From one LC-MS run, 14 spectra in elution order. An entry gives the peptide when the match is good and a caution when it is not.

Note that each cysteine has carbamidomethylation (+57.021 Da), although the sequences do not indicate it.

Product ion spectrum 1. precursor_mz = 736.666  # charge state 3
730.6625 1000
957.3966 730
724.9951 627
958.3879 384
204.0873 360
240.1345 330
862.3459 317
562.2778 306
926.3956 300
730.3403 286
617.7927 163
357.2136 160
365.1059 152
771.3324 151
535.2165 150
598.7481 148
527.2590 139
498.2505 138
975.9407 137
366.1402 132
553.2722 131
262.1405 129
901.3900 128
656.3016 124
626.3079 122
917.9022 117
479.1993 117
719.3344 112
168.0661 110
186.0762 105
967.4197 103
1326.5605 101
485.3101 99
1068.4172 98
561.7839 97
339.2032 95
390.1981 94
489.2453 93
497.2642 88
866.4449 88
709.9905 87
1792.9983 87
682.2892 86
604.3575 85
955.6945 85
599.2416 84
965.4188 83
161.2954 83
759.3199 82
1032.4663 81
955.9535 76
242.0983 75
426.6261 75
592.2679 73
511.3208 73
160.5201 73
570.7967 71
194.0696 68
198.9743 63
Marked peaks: precursor-H2O^3 = 730.6625, y8 = 957.3966, b2-H2O = 240.1345, y14^2 = 862.3459, b9^2 = 562.2778, y15^2 = 926.3956, b10-NH3^2 = 617.7927, b3 = 357.2136, y6 = 771.3324, y10-NH3^2 = 598.7481, y4 = 527.2590, b8^2 = 498.2505, y16^2 = 975.9407, b9-H2O^2 = 553.2722, y2 = 262.1405, b15-NH3^2 = 901.3900, y5 = 656.3016, b10^2 = 626.3079, y8^2 = 479.1993, b12^2 = 719.3344, y16-NH3^2 = 967.4197, b4 = 485.3101, y9-NH3 = 1068.4172, b3-H2O = 339.2032, y3 = 390.1981, b8-H2O^2 = 489.2453, b7 = 866.4449, b5-H2O = 604.3575, b16-NH3^2 = 965.4188
Assignment: EKVKHEDQ[Deamidated]QQGEDEHQDK (0.60) or EKVKHEDQQQ[Deamidated]GEDEHQDK (0.25) or EKVKHEDQQ[Deamidated]QGEDEHQDK (0.15)
Too few site-determining ions to place the modification firmly.

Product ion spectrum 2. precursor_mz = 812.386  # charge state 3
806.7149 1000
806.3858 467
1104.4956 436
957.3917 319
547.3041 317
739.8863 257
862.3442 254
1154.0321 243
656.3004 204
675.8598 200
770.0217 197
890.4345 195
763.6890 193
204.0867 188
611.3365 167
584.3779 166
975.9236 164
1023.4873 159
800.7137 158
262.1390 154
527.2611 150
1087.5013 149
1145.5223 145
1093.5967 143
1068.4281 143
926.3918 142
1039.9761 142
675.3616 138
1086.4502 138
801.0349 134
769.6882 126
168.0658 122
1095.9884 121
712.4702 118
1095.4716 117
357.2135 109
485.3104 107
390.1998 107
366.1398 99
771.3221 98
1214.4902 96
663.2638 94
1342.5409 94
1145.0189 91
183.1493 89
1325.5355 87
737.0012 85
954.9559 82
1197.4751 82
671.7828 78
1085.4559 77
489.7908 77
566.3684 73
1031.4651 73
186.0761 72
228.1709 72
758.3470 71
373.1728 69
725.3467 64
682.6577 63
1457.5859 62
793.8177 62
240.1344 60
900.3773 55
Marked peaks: precursor-NH3^3 = 806.7149, precursor-H2O^3 = 806.3858, y18^2 = 1104.4956, y8 = 957.3917, b9^2 = 547.3041, b12^2 = 739.8863, y14^2 = 862.3442, y19^2 = 1154.0321, y5 = 656.3004, b11^2 = 675.8598, y19^3 M+1 = 770.0217, b15^2 = 890.4345, b10^2 = 611.3365, b5 = 584.3779, y16^2 = 975.9236, b17^2 = 1023.4873, y2 = 262.1390, y4 = 527.2611, b18^2 = 1087.5013, y19-NH3^2 = 1145.5223, b9 = 1093.5967, y9-NH3 = 1068.4281, y15^2 = 926.3918, y17^2 = 1039.9761, y19^3 = 769.6882, y18-NH3^2 = 1095.9884, b6 = 712.4702, y18-H2O^2 = 1095.4716, b3 = 357.2135, b4 = 485.3104, y3 = 390.1998, y6 = 771.3221, y10 = 1214.4902, y11-NH3^2 = 663.2638, y11 = 1342.5409, b19^2 = 1145.0189, y11-NH3 = 1325.5355, b16^2 = 954.9559, y10-NH3 = 1197.4751, y11^2 = 671.7828, y9 = 1085.4559, b8^2 = 489.7908, b5-H2O = 566.3684, y17-NH3^2 = 1031.4651, b2 = 228.1709, y3-NH3 = 373.1728, y12 = 1457.5859, y13^2 = 793.8177, y7 = 900.3773
Assignment: KVEKVKHEDQQ[Deamidated]QGEDEHQDK (0.65) or KVEKVKHEDQQQ[Deamidated]GEDEHQDK (0.35)
Too few site-determining ions to place the modification firmly.

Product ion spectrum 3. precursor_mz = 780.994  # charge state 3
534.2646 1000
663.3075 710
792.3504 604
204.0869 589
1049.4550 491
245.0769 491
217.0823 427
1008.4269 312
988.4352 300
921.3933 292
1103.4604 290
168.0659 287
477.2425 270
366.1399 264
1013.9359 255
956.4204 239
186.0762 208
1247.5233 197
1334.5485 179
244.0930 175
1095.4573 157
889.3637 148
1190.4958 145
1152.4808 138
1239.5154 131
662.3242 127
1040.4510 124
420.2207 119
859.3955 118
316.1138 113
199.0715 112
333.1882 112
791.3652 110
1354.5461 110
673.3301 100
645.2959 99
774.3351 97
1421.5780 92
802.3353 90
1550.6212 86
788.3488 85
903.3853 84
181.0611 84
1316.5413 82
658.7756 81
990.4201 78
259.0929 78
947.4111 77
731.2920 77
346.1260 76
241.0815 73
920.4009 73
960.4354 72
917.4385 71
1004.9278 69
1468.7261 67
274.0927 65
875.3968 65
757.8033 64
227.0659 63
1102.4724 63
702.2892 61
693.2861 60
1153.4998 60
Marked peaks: y6 = 534.2646, y7 = 663.3075, y8 = 792.3504, y22^2 = 1049.4550, int. SE = 217.0823, y10 = 1008.4269, y9 = 921.3933, y5 = 477.2425, y21^2 = 1013.9359, y20^2 = 956.4204, b2 = 244.0930, y11 = 1095.4573, y12 = 1152.4808, y13 = 1239.5154, y22-H2O^2 = 1040.4510, y4 = 420.2207, int. EQ[Deamidated]G = 316.1138, int. SE-H2O = 199.0715, y3 = 333.1882, y14 = 1354.5461, y7-H2O = 645.2959, y8-H2O = 774.3351, y9-H2O = 903.3853, b14-NH3 = 1316.5413, b14-NH3^2 = 658.7756, y10-H2O = 990.4201, int. EE = 259.0929, y20-H2O^2 = 947.4111, int. SEE = 346.1260, int. EE-H2O = 241.0815, y21-H2O^2 = 1004.9278, b2-NH3 = 227.0659, b11 = 1102.4724, b15-NH3^2 = 702.2892
Assignment: DQADGSRASVDSGSSEEQ[Deamidated]GGSSRA (0.85)

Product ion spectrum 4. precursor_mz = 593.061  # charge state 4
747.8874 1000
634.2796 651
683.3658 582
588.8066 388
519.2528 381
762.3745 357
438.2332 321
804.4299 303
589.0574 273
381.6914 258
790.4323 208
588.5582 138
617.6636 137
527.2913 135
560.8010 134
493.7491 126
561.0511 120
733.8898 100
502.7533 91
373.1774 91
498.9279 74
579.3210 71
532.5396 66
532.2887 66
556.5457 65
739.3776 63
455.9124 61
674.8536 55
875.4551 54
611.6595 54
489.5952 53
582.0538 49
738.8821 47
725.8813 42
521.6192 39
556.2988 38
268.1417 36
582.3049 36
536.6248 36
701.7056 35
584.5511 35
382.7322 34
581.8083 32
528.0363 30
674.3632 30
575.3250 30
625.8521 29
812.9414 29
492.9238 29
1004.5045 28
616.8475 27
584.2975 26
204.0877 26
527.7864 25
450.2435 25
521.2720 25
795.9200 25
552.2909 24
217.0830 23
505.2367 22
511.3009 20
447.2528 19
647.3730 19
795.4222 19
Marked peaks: b12^2 = 747.8874, y5 = 634.2796, b11^2 = 683.3658, precursor-NH3^4 = 588.8066, y4 = 519.2528, y6 = 762.3745, y7^2 = 438.2332, b13^2 = 804.4299, precursor-NH3^4 M+1 = 589.0574, y6^2 = 381.6914, precursor-H2O^4 = 588.5582, b15^3 = 617.6636, y8-H2O^2 = 493.7491, y8^2 = 502.7533, y6-NH3^2 = 373.1774, b12^3 = 498.9279, b14^3 = 579.3210, b12-NH3^2 = 739.3776, b11^3 = 455.9124, b11-NH3^2 = 674.8536, y7 = 875.4551, b2 = 268.1417, b13^3 = 536.6248, b6^2 = 382.7322, b11-H2O^2 = 674.3632, b9^2 = 575.3250, b10^2 = 625.8521, y8 = 1004.5045, b10-H2O^2 = 616.8475, b13-NH3^2 = 795.9200, int. TD = 217.0830, b8^2 = 511.3009, b7^2 = 447.2528, b13-H2O^2 = 795.4222
Assignment: [Gln->pyro-Glu]-QRNILREKQTDEIKDTRNE (0.99)

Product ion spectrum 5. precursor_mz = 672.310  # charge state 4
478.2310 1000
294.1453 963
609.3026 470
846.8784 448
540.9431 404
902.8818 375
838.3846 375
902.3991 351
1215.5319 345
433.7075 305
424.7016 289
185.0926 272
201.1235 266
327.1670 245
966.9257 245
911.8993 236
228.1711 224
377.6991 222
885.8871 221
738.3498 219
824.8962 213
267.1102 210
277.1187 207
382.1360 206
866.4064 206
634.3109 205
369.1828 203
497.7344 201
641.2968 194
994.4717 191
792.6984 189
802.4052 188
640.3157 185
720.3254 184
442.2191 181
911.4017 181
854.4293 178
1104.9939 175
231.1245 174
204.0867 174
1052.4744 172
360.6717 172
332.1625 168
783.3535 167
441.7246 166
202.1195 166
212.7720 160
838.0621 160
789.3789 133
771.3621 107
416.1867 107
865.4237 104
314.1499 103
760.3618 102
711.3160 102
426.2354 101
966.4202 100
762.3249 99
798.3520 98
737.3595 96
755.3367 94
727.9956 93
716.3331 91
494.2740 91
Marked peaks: y4 = 478.2310, y2 = 294.1453, b5 = 609.3026, y14^2 = 846.8784, b15^2 = 902.8818, y15-H2O^2 = 902.3991, b7-NH3^2 = 424.7016, int. PS = 185.0926, b16^2 = 966.9257, y15^2 M+1 = 911.8993, b2 = 228.1711, int. HE = 267.1102, y2-NH3 = 277.1187, int. HED = 382.1360, b6^2 = 369.1828, b8^2 = 497.7344, y5 = 641.2968, b8 = 994.4717, b6-NH3 = 720.3254, y15^2 = 911.4017, b18^2 = 1104.9939, b6-NH3^2 = 360.6717, b8^3 = 332.1625, b7 = 865.4237, y16-H2O^2 = 966.4202, b20^3 = 798.3520, b6 = 737.3595, b4 = 494.2740
Assignment: VKHEDQQQ[Deamidated]GEDEHQDKIYPSFQ (0.65) or VKHEDQQ[Deamidated]QGEDEHQDKIYPSFQ (0.25)
Too few site-determining ions to place the modification firmly.

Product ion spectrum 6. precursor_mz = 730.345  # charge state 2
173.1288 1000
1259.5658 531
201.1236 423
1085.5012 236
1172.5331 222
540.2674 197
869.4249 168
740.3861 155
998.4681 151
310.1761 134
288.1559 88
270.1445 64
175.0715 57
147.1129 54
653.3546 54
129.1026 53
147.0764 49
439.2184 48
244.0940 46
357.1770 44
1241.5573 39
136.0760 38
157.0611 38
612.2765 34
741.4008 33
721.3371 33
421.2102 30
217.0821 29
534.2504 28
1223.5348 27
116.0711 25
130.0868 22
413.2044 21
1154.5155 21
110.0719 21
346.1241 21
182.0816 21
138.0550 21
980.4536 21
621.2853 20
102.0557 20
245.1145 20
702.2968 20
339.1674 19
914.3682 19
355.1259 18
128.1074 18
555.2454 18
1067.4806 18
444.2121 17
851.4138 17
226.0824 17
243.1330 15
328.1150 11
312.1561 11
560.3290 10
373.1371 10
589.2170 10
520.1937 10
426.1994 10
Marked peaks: a2 = 173.1288, y11 = 1259.5658, b2 = 201.1236, y9 = 1085.5012, y10 = 1172.5331, y4 = 540.2674, y7 = 869.4249, y6 = 740.3861, y8 = 998.4681, y2 = 310.1761, b3 = 288.1559, b3-H2O = 270.1445, int. SS = 175.0715, y1 = 147.1129, y5 = 653.3546, y1-H2O = 129.1026, int. SS-CO = 147.0764, y3 = 439.2184, b4-H2O = 357.1770, y11-H2O = 1241.5573, imm. Y = 136.0760, int. SS-H2O = 157.0611, precursor-H2O^2 = 721.3371, y3-H2O = 421.2102, int. SE = 217.0821, y9-H2O^2 = 534.2504, y1-NH3 = 130.0868, y10-H2O = 1154.5155, int. SEE = 346.1241, y8-H2O = 980.4536, y11-H2O^2 = 621.2853, imm. E = 102.0557, b7-H2O = 702.2968, y9-H2O = 1067.4806, b5-H2O = 444.2121, y7-H2O = 851.4138, int. SEE-H2O = 328.1150
Assignment: SLSSSEESITEYK (0.99)

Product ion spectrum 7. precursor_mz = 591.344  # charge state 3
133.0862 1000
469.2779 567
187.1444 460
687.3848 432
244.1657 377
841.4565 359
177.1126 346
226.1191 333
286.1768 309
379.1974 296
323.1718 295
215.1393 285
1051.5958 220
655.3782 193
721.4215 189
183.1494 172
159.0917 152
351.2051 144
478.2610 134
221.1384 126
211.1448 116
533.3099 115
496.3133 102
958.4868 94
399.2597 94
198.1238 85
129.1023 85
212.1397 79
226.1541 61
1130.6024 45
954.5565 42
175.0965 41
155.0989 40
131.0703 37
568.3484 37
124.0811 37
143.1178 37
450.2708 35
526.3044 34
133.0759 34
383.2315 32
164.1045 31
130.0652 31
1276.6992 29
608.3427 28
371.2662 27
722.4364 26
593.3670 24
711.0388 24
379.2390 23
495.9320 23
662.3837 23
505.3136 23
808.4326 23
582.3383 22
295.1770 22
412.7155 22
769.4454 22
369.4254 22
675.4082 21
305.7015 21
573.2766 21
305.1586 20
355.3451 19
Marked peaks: y4 = 469.2779, a2 = 187.1444, y12^2 = 687.3848, y2 = 244.1657, y7 = 841.4565, int. PQ = 226.1191, b3 = 286.1768, int. PPQ = 323.1718, b2 = 215.1393, y9 = 1051.5958, y6 = 655.3782, b7 = 721.4215, int. LP-CO = 183.1494, imm. W = 159.0917, int. LP = 211.1448, int. PPQPL = 533.3099, b5 = 496.3133, b4 = 399.2597, int. PQ-CO = 198.1238, y1-H2O = 129.1023, y2-H2O = 226.1541, y5 = 568.3484, y9^2 = 526.3044, y11 = 1276.6992, a4 = 371.2662, b6 = 593.3670, y7-NH3^2 = 412.7155
Assignment: TLALPPQPLWSVPQPK (0.99)

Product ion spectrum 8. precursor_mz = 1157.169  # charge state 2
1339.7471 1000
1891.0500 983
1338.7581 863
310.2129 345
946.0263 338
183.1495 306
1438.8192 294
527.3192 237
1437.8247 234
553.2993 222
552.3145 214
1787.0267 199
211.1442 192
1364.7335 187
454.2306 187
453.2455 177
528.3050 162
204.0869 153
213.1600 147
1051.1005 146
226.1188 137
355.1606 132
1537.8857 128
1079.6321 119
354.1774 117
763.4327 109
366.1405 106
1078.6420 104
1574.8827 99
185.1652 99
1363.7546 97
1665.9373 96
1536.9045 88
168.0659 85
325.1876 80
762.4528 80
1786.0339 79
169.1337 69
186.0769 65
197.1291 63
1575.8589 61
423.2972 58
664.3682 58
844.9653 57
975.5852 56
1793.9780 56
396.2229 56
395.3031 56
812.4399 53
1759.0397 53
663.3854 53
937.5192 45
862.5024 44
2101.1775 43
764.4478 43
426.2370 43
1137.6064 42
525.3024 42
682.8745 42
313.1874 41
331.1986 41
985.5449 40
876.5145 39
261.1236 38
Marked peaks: y17 = 1891.0500, y12 = 1338.7581, b3 = 310.2129, y17^2 = 946.0263, int. LP-CO = 183.1495, y13 M+1 = 1438.8192, y5 = 527.3192, y13 = 1437.8247, int. PQQ[Deamidated]VV = 553.2993, b16 = 1787.0267, int. LP = 211.1442, int. PQQ[Deamidated]V = 454.2306, b2 = 213.1600, y19^2 = 1051.1005, int. PQ = 226.1188, int. PQQ[Deamidated] = 355.1606, y10 = 1078.6420, a2 = 185.1652, y15 = 1665.9373, y14 = 1536.9045, int. PVQ = 325.1876, int. VP-CO = 169.1337, int. VP = 197.1291, b4 = 423.2972, int. PIPQQ[Deamidated]V = 664.3682, b9 = 975.5852, int. PVQA = 396.2229, a4 = 395.3031, a16 = 1759.0397, y17-NH3^2 = 937.5192, y19 = 2101.1775, y3-H2O = 313.1874, y3 = 331.1986, b8 = 876.5145, int. PY = 261.1236
Assignment: VLPIPQQ[Deamidated]VVPYPQRAVPVQAL (0.90) or VLPIPQ[Deamidated]QVVPYPQRAVPVQAL (0.05)
Too few site-determining ions to place the modification firmly.

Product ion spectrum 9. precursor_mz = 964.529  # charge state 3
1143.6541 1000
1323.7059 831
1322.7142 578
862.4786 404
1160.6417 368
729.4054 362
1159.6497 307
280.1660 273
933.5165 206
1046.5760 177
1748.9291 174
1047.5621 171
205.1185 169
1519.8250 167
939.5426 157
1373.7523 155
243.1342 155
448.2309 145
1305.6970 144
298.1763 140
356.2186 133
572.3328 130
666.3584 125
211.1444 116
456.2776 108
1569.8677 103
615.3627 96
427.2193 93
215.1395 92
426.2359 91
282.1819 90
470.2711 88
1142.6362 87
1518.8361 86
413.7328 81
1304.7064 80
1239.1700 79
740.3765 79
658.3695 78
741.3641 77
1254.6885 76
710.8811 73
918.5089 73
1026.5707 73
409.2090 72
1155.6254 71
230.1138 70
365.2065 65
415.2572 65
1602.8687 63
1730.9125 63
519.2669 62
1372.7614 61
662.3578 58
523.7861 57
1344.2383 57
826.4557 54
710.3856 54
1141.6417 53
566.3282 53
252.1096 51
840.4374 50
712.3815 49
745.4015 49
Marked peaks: y11 = 1143.6541, b11 = 1322.7142, y8 = 862.4786, b10 = 1159.6497, int. PVT-H2O = 280.1660, y9 = 933.5165, b9 = 1046.5760, b15 = 1748.9291, y19-NH3^2 = 1047.5621, y2 = 205.1185, y13 = 1373.7523, b2 = 243.1342, int. PVHN = 448.2309, b11-NH3 = 1305.6970, int. PVT = 298.1763, b3 = 356.2186, y11^2 = 572.3328, y6 = 666.3584, int. PL = 211.1444, y15 = 1569.8677, int. PLAPVH = 615.3627, int. PVTQ[Deamidated] = 427.2193, a2 = 215.1395, int. LNPT = 426.2359, int. PLA = 282.1819, b10-NH3 = 1142.6362, b13 = 1518.8361, b11-H2O = 1304.7064, b22^2 = 1239.1700, int. PTHQIY = 740.3765, int. PVHNPI = 658.3695, y12-H2O = 1254.6885, b12^2 M+1 = 710.8811, b8 = 918.5089, y4 = 415.2572, b14-NH3 = 1602.8687, b15-H2O = 1730.9125, y25-H2O^2 = 1372.7614, b9^2 = 523.7861, b24^2 = 1344.2383, b12^2 = 710.3856, b10-H2O = 1141.6417, int. HN = 252.1096
Assignment: ELLLNPTHQIYPVTQ[Deamidated]PLAPVHNPISV (0.99)

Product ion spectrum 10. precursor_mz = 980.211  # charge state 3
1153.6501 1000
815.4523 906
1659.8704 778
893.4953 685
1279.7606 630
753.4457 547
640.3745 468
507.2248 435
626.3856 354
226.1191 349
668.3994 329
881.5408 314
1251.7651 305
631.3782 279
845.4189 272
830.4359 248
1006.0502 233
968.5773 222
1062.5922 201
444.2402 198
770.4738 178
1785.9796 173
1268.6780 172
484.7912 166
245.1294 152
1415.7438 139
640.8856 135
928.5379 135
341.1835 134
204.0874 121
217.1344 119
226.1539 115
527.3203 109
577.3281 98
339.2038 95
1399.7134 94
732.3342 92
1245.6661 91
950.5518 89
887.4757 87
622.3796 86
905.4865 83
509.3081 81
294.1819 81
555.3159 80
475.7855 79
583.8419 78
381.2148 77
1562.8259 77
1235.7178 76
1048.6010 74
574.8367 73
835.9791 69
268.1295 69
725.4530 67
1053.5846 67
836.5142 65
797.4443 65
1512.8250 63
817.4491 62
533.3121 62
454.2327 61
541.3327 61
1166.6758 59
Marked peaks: y10 = 1153.6501, y7 = 815.4523, y14 = 1659.8704, b16^2 = 893.4953, b12 = 1279.7606, b7 = 753.4457, int. PFFD = 507.2248, int. PQ = 226.1191, int. PKLTDL = 668.3994, b8 = 881.5408, a12 = 1251.7651, b12-H2O^2 = 631.3782, y14^2 = 830.4359, b18^2 = 1006.0502, b9 = 968.5773, b19^2 = 1062.5922, b4 = 444.2402, b16 = 1785.9796, y11 = 1268.6780, b9^2 = 484.7912, int. PF = 245.1294, y12 = 1415.7438, y8 = 928.5379, int. PF-CO = 217.1344, int. PK = 226.1539, y10^2 = 577.3281, int. PQI = 339.2038, int. PFFDPQ = 732.3342, int. PKLTD = 555.3159, b9-H2O^2 = 475.7855, b11^2 = 583.8419, y13 = 1562.8259, b10-NH3 = 1048.6010, b11-H2O^2 = 574.8367, b15^2 = 835.9791, a7 = 725.4530, b19-H2O^2 = 1053.5846, y7-H2O = 797.4443, b10^2 = 533.3121, int. DPQI = 454.2327, b11 = 1166.6758
Assignment: GRVMPVLKSPTIPFFDPQIPKLTDLE (0.99)

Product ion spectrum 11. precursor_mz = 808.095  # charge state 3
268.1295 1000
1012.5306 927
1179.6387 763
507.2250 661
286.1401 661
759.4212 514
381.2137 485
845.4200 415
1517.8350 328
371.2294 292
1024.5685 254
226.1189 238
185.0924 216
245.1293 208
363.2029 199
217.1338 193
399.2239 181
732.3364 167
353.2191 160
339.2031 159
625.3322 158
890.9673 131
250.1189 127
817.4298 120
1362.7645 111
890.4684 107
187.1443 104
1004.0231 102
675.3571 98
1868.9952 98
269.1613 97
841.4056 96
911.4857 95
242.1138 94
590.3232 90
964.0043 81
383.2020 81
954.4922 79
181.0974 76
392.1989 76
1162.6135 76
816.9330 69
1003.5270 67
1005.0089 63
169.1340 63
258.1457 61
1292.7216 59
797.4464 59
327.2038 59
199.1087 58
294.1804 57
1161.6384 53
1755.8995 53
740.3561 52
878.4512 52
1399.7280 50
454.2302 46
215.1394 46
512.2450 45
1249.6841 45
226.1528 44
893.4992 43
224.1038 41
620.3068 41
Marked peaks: b3-H2O = 268.1295, y17^2 = 1012.5306, y10 = 1179.6387, int. PFFD = 507.2250, b3 = 286.1401, y13^2 = 759.4212, b4-H2O = 381.2137, y13 = 1517.8350, a4 = 371.2294, int. PQ = 226.1189, b2 = 185.0924, int. PF = 245.1293, int. PF-CO = 217.1338, b4 = 399.2239, int. PFFDPQ = 732.3364, int. PQI = 339.2031, y5 = 625.3322, b16-NH3^2 = 890.9673, y14^2 M+1 = 817.4298, y15^2 = 890.4684, int. TI-CO = 187.1443, y17-NH3^2 = 1004.0231, y2 = 269.1613, y7 = 841.4056, y10^2 = 590.3232, y16^2 = 964.0043, y3 = 383.2020, y8 = 954.4922, int. PT-H2O = 181.0974, int. PFF = 392.1989, y10-NH3 = 1162.6135, y14^2 = 816.9330, y17-H2O^2 = 1003.5270, a3 = 258.1457, y11 = 1292.7216, int. PT = 199.1087, y10-H2O = 1161.6384, y6 = 740.3561, int. DPQI = 454.2302, int. TI = 215.1394, y4 = 512.2450
Assignment: SPTIPFFDPQIPKLTDLENLH (0.99)

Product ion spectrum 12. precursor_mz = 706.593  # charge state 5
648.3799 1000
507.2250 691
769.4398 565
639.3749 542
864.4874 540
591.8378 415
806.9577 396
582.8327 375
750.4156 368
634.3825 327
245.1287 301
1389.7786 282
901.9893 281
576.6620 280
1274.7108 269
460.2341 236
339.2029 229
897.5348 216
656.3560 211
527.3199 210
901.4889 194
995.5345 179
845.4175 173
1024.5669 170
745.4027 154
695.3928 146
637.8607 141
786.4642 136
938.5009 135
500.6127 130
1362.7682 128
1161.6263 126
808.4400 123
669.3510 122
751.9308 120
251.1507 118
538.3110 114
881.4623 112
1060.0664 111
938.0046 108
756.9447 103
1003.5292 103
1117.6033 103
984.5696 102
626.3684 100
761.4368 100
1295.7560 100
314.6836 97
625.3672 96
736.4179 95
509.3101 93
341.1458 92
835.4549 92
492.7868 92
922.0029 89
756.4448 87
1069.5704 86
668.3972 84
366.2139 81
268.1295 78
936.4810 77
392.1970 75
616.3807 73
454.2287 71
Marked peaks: b12^2 = 648.3799, int. PFFD = 507.2250, b7 = 769.4398, b12-H2O^2 = 639.3749, y15^2 = 864.4874, b11^2 = 591.8378, y14-H2O^2 = 806.9577, b11-H2O^2 = 582.8327, int. PF = 245.1287, y12 = 1389.7786, b16^2 M+1 = 901.9893, y15^3 = 576.6620, y11-H2O = 1274.7108, b4 = 460.2341, int. PQI = 339.2029, b8 = 897.5348, b6 = 656.3560, b16^2 = 901.4889, y17^2 = 995.5345, y19^3 = 745.4027, y12^2 = 695.3928, y11-H2O^2 = 637.8607, y13^2 = 751.9308, int. LH = 251.1507, y18-H2O^2 = 1060.0664, y19^2 = 1117.6033, b9 = 984.5696, b14-H2O^2 = 761.4368, b12 = 1295.7560, int. DPQ = 341.1458, b9^2 = 492.7868, y16^2 = 922.0029, int. PKLTDL = 668.3972, y3 = 366.2139, int. PFF = 392.1970, int. DPQI = 454.2287
Assignment: GRVM[Oxidation]PVLKSPTIPFFDPQIPKLTDLENLHLP (0.90)

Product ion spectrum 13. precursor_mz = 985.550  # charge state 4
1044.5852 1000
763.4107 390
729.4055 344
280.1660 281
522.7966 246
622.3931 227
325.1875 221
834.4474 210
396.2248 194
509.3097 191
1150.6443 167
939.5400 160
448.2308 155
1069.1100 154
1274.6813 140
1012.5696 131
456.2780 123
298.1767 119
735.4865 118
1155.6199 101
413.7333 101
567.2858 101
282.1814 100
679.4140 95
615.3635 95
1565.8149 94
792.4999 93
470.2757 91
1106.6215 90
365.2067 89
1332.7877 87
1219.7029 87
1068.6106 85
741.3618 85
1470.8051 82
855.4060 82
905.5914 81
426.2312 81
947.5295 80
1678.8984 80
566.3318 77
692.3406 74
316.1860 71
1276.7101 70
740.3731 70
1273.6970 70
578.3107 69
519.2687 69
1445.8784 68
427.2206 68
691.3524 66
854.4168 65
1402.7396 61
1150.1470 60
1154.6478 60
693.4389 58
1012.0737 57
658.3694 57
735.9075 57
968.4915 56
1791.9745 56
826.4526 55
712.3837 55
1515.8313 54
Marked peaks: y10 = 1044.5852, y7 = 763.4107, y10^2 = 522.7966, int. PVQALL = 622.3931, int. PVQ = 325.1875, y8 = 834.4474, int. PVQA = 396.2248, int. PVQAL = 509.3097, int. PVHN = 448.2308, y12 = 1274.6813, y3-H2O = 298.1767, y11-H2O = 1155.6199, y5 = 567.2858, int. PLA = 282.1814, b7 = 679.4140, int. PLAPVH = 615.3635, y28-NH3^2 = 1565.8149, b8 = 792.4999, y14 = 1470.8051, b9 = 905.5914, y9 = 947.5295, y30-NH3^2 = 1678.8984, b6 = 566.3318, y3 = 316.1860, b12 = 1276.7101, int. PTHQIY = 740.3731, y11-H2O^2 = 578.3107, int. PVTQ[Deamidated] = 427.2206, int. PVHNPI = 658.3694, y14^2 = 735.9075
Assignment: AVPVQALLLNQELLLNPTHQIYPVTQ[Deamidated]PLAPVHNPIS (0.80)

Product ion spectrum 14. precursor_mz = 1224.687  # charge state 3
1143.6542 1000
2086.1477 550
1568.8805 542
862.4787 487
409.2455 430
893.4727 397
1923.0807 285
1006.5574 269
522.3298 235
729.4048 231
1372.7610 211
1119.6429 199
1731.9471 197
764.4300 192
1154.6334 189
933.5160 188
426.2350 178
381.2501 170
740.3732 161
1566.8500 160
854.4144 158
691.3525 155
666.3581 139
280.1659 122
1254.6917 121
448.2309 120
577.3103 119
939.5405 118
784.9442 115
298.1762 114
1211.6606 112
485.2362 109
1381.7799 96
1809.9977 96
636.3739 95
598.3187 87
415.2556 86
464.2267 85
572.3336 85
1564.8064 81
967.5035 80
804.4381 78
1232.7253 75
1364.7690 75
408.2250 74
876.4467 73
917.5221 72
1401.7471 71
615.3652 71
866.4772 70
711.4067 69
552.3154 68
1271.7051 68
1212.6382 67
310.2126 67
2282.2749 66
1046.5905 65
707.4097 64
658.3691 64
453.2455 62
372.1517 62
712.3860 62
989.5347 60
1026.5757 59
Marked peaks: y11 = 1143.6542, b18-NH3 = 2086.1477, y15 = 1568.8805, y8 = 862.4787, b4-NH3 = 409.2455, b8-NH3 = 893.4727, b17-NH3 = 1923.0807, b9-NH3 = 1006.5574, b5-NH3 = 522.3298, y13 = 1372.7610, b10-NH3 = 1119.6429, y16 = 1731.9471, b7-NH3 = 764.4300, y21^2 = 1154.6334, y9 = 933.5160, int. LNPT = 426.2350, int. LAPV = 381.2501, int. PTHQIY = 740.3732, y28^2 = 1566.8500, y6 = 666.3581, int. PVT-H2O = 280.1659, y12-NH3 = 1254.6917, int. PVHN = 448.2309, int. PTHQI = 577.3103, y15^2 = 784.9442, int. PVT = 298.1762, y22^2 = 1211.6606, int. LNQE = 485.2362, b16-NH3 = 1809.9977, b6-NH3 = 636.3739, y4 = 415.2556, int. PTHQ = 464.2267, y11^2 = 572.3336, b11-NH3 = 1232.7253, int. PLAPVH = 615.3652, y16^2 = 866.4772, y12 = 1271.7051, b20-NH3 = 2282.2749, int. PVHNPI = 658.3691, int. NQE = 372.1517
Assignment: QALLLNQELLLNPTHQIYPVTQPLAPVHNPISV picked at isotope +1 (0.80) or Q[Deamidated]ALLLNQELLLNPTHQIYPVTQPLAPVHNPISV (0.05)
A deamidated peptide is hard to tell from a heavier isotope of the unmodified one.

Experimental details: Sampled organism(s): Homo sapiens. The study asks whether peptides from dietary cow's milk proteins pass into human breast milk. Breast milk from mothers drinking a cup of bovine milk daily was compared, in blinded assays, with milk from mothers on a strict dairy-free diet, using LC-MS/MS peptide identification alongside Western blot and ELISA. Recorded for this sample: material: breast milk. The fragments were produced by HCD.